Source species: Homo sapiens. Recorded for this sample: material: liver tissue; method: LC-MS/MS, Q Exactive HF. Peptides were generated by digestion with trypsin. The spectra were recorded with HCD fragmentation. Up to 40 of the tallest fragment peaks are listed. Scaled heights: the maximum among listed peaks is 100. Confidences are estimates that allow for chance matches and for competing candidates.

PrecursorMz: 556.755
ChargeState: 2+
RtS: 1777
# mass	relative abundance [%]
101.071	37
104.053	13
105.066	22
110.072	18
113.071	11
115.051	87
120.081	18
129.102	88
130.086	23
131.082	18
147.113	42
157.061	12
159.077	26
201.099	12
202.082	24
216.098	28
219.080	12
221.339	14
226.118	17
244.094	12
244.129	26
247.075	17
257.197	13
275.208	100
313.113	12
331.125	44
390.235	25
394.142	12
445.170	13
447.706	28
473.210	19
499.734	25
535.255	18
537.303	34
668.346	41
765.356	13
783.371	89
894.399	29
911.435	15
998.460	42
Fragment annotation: 101.071 [imm(Q)] | 104.053 [imm(M)] | 115.051 [b1] | 120.081 [imm(F)] | 129.102 [y1-H2O] | 130.086 [y1-NH3] | 147.113 [y1] | 202.082 [b2] | 216.098 [internal SQ] | 219.080 [internal DM-CO] | 244.094 [internal QD] | 244.129 [internal DK] | 247.075 [internal DM] | 257.197 [y2-H2O] | 275.208 [y2] | 313.113 [b3-NH3] | 331.125 [internal SQD] | 390.235 [y3] | 394.142 [internal DMF] | 445.170 [b4] | 447.706 [y7-NH3 2+] | 499.734 [y8 2+] | 537.303 [y4] | 668.346 [y5] | 765.356 [y6-H2O] | 783.371 [y6] | 894.399 [y7-NH3] | 911.435 [y7] | 998.460 [y8]
Call: [Carbamyl]-ASQDMFDKK, almost certain
Mods: carbamylation on the N-terminus | Calculated monoisotopic mass: 1111.4968 Da | Matched intensity: 84% | Observed mass: 1111.495 Da | Residues the ladder does not order: none